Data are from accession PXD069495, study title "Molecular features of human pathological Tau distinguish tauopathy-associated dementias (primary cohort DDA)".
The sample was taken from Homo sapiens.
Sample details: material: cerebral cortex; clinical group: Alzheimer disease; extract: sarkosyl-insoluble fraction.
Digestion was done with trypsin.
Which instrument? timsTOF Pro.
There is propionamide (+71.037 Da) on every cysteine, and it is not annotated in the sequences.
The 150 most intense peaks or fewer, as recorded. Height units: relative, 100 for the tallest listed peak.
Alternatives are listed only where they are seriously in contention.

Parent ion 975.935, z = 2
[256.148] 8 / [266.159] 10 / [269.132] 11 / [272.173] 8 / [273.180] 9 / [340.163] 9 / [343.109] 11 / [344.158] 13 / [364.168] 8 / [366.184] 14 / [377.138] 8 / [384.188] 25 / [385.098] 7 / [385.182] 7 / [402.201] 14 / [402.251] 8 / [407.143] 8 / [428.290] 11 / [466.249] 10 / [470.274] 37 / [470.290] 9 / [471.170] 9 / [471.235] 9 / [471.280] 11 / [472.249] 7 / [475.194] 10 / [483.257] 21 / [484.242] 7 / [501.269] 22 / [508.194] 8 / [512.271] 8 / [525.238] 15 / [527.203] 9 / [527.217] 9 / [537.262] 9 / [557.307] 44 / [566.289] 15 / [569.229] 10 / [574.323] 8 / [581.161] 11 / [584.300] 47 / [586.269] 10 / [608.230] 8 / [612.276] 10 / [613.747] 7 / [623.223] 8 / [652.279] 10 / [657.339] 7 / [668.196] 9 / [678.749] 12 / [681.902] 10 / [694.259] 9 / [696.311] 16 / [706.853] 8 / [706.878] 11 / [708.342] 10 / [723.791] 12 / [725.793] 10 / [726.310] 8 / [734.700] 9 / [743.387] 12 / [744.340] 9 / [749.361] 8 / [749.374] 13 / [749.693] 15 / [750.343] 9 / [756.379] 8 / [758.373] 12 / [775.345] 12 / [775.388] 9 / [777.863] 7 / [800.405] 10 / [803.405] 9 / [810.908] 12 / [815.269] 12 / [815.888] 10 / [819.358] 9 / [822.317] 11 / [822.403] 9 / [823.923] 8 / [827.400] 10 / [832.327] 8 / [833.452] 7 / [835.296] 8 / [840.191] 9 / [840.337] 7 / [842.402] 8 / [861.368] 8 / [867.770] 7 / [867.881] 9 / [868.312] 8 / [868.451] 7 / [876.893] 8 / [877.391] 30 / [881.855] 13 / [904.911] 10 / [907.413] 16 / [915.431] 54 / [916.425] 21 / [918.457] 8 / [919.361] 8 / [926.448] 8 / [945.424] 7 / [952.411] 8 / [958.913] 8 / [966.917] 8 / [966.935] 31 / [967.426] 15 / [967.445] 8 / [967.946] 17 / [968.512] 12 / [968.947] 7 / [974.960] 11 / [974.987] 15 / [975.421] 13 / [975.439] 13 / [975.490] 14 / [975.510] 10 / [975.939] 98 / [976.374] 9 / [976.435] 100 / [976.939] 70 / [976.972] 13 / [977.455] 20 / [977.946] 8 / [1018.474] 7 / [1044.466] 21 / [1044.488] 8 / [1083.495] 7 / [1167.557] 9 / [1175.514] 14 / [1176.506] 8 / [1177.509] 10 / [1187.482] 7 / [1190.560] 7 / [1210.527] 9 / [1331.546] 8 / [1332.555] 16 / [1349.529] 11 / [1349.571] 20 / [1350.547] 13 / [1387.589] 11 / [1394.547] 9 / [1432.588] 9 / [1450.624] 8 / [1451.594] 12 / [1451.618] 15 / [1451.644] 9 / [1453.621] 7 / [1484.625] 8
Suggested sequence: AQTTVTCMEN(deam)GWSPTPR, 99%
PTMs: deamidation on N10; Theoretical neutral mass: 1949.8611 Da; Explained intensity: 39%; Bond coverage: 11 of 16; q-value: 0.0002; Source protein: Complement factor H (CFH, P08603)
Marked peaks:
272.173	y2
384.188	b4-H2O
402.201	b4
407.143	int(TCM)
470.274	y4
483.257	b5-H2O
484.242	b5-NH3
501.269	b5
557.307	y5
584.300	b6-H2O
743.387	y6
775.345	y13²⁺
800.405	y7
867.881	y15-NH3²⁺
907.413	b8
915.431	y8
966.935	prec-H2O²⁺
967.445	prec-H2O²⁺ 13C
967.946	prec-H2O²⁺ 13C2
975.939	prec²⁺
976.435	prec²⁺ 13C
976.939	prec²⁺ 13C2
1044.466	y9
1175.514	y10
1331.546	y11-H2O
1332.555	y11-NH3
1349.571	y11
1432.588	y12-H2O
1450.624	y12